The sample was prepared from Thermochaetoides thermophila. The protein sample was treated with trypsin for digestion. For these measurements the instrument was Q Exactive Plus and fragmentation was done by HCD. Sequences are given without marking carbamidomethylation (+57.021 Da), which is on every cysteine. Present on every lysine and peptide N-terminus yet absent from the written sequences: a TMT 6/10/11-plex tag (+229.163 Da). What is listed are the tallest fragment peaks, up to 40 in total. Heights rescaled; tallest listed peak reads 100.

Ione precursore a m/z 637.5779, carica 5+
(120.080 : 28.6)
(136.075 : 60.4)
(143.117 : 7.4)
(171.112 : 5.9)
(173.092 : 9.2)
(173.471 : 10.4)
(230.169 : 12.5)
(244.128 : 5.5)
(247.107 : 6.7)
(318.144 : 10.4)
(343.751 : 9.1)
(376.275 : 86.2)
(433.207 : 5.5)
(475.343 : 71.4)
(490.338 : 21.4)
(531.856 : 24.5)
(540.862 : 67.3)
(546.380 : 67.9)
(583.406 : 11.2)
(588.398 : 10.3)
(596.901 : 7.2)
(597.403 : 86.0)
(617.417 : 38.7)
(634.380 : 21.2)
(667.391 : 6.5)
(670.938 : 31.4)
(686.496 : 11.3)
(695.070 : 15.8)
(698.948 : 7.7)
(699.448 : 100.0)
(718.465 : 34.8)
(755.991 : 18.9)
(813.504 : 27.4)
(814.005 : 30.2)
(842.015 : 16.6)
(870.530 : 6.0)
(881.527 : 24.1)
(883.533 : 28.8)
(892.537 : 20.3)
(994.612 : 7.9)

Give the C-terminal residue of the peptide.
Lysine, K.

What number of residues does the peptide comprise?
Peptide length = 24 residues.

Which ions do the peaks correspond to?
imm F = 120.080, imm Y = 136.075, internal-GL-CO = 143.117, internal-GL = 171.112, internal-AT = 173.092, tag ion = 230.169, internal-ATA = 244.128, b2 2+ = 343.751, y1 = 376.275, internal-FGLD = 433.207, y2 = 475.343, b5 2+ = 490.338, b6-H2O 2+ = 531.856, b6 2+ = 540.862, y3 = 546.380, b7-H2O 2+ = 588.398, b7 2+ = 597.403, y4 = 617.417, b8 2+ = 670.938, b2 = 686.496, b9 2+ = 699.448, y5 = 718.465, b10 2+ = 755.991, b11 2+ = 813.504, b11 2+ isotope = 814.005, b12 2+ = 842.015, y6 = 881.527, b13-H2O 2+ = 883.533, b13 2+ = 892.537, y7 = 994.612

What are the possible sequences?
VKPPVTLFGLDGTYATALYTAAVK
Posterior probability: 0.99

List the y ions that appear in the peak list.
y1, y2, y3, y4, y5, y6 and y7.